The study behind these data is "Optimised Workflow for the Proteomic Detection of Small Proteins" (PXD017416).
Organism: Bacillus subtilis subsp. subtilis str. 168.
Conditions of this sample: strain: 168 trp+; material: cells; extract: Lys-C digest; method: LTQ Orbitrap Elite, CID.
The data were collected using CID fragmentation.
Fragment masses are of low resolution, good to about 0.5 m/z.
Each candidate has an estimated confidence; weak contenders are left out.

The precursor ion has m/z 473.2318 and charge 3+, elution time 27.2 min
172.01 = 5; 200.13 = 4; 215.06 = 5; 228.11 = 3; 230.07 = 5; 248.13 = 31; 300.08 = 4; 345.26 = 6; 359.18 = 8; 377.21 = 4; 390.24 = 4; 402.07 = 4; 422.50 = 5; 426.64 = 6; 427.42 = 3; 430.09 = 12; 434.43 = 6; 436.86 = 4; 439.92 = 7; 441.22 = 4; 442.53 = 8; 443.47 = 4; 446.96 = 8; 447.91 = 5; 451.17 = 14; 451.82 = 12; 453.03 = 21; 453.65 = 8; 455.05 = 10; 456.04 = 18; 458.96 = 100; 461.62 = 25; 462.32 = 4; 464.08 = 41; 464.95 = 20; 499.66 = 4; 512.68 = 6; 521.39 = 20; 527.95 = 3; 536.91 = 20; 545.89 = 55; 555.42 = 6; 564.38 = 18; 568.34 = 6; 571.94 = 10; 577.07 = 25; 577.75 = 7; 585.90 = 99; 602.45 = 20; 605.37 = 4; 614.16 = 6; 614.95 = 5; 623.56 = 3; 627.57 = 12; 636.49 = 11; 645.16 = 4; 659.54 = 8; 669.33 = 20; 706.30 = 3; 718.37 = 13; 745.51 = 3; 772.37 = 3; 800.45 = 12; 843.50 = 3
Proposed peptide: [Carbamyl]-GNLHTGRFDETK
Posterior probability: 85%
Modified residues: carbamylation on the N-terminus | Formula: C59H92N20O21 | Error: -0.7 ppm | Cleavages seen: 7 of 11 | Source protein: D-alanyl-D-alanine carboxypeptidase DacA (dacA, P08750) | Precursor neutral mass: 1416.674 Da
Identified fragments:
m/z 215.06: b2
m/z 248.13: y2
m/z 300.08: a3
m/z 359.18: y3-H2O
m/z 377.21: y3
m/z 464.08: b8++
m/z 521.39: b9++
m/z 536.91: y9-H2O++
m/z 545.89: y9++
m/z 585.90: b10++
m/z 602.45: y10++
m/z 627.57: b11-H2O++
m/z 636.49: b11++
m/z 659.54: y11++